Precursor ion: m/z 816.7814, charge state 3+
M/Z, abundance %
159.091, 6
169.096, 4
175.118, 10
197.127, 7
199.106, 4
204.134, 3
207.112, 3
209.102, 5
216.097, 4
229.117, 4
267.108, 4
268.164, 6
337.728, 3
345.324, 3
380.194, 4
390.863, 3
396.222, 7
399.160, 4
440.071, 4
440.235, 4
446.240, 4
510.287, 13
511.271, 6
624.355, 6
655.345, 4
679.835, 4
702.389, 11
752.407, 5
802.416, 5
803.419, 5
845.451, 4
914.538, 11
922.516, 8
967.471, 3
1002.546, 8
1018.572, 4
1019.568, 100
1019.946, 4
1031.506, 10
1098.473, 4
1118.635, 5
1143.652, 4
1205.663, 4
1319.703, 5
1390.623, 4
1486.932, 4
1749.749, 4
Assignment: KQINAFIVSQNSVPGIQLAHAGR (0.99)
Mods: none
Formula: C108H178N34O31
Matched intensity: 68%
Bond coverage: 12 of 22
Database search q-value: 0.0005
Protein: NADH:flavin oxidoreductase/NADH oxidase (Fjoh_1165, A5FKS1)
Protein positions: 84-106
Species: Flavobacterium johnsoniae
Specificity: one end was not made by the enzyme
Residues whose order the peaks leave open: K1-F6, I7-V8, S9-Q10, G15-I16, H20-G22
Ion assignments: y1 (175.118); int. VP (197.127); int. AH (209.102); int. SQ (216.097); int. PGI (268.164); int. PGIQ (396.222); y4 (440.235); int. INAF (446.240); y10++ (510.287); y5 (511.271); y6 (624.355); b6 (702.389); y7 (752.407); b8 (914.538); y9 (922.516); y10-NH3 (1002.546); y10 (1019.568); y11 (1118.635); y12 (1205.663); y13 (1319.703)

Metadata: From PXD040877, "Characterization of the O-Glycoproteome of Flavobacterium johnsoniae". Biological source: Flavobacterium johnsoniae UW101. The sample: strain: UW101; material: soluble fraction; extract: SDS-PAGE gel bands, trypsin digest. Protease used: trypsin. The mass spectrometer was Orbitrap Fusion Lumos.